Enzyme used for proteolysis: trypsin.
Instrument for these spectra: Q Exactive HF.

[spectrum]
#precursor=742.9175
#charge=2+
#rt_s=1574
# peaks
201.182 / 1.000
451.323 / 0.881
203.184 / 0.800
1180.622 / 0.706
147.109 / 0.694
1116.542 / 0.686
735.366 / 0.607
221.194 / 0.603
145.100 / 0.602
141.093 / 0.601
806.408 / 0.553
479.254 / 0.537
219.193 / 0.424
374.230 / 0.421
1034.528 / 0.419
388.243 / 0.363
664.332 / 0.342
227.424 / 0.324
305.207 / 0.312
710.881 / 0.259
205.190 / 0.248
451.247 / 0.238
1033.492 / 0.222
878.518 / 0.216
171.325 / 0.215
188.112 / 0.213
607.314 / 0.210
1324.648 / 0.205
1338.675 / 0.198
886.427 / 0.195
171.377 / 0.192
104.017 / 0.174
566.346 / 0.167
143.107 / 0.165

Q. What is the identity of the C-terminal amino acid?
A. Lysine, i.e. K.

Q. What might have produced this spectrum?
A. (itraq8)-C(pam)QGAALDK(itraq8) (good, 90%)

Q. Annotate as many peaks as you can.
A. y1 (451.323) | y2 (566.346) | y6 (878.518) | b1 (479.254) | b2 (607.314) | b3 (664.332) | b4 (735.366) | b5 (806.408) | b7 (1034.528)

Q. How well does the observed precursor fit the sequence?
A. The calculated value is m/z 742.9212, and the resulting error is -5.0 ppm.